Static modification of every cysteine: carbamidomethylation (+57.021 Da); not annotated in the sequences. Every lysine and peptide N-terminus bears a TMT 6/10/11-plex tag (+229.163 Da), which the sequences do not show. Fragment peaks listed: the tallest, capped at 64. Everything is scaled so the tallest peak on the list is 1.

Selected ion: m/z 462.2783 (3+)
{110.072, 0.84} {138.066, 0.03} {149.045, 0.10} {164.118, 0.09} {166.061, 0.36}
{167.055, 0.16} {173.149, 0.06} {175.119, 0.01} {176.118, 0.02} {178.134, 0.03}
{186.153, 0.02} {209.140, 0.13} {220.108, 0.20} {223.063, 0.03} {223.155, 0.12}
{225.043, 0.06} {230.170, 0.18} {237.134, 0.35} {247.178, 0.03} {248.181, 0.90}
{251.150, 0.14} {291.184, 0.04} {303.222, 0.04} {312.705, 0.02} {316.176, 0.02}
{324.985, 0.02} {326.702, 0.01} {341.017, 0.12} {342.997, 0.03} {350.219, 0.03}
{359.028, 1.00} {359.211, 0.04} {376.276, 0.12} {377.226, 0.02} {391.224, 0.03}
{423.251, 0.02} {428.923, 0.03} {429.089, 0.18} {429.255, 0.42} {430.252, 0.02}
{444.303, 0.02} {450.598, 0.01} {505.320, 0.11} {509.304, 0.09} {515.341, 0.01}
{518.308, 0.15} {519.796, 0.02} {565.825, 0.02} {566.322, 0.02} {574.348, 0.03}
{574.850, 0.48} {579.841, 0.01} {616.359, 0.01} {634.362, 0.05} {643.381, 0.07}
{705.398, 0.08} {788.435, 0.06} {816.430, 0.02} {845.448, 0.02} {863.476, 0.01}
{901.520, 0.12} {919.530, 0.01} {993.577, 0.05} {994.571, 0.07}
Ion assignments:
mz,ion
376.276,y1
505.320,y2
634.362,y3
705.398,y4
919.530,y6
788.435,y5-H2O
901.520,y6-H2O
519.796,y7-H2O++
110.072,Imm-H
230.170,intact tag
Candidate peptides:
- VHLTAEEK 0.55
Observed mass: 1383.813 Da

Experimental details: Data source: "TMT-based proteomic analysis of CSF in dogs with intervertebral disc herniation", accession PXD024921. The specimen is from Canis lupus familiaris. The study profiles cerebrospinal fluid proteins in dogs with intervertebral disc herniation and in healthy control dogs, to find disease-related proteins and pathways. Nine affected and six healthy dogs were labelled with TMT 10-plex across two multiplexed experiments, each including a pooled internal standard. Metabolomics was done separately. CSF proteins (35 µg) reduced, alkylated, acetone-precipitated, trypsin-digested, TMT 10-plex labelled with pooled internal standard (131); nano-LC on 50 cm PepMap C18, 120 min gradient, Q Exactive Plus positive DDA Top8. Sample conditions: material: cerebrospinal fluid; multiplexed groups: intervertebral disc herniation and healthy control, with pooled internal standard. Enzymatic digestion was performed using trypsin. MS instrument: Q Exactive Plus.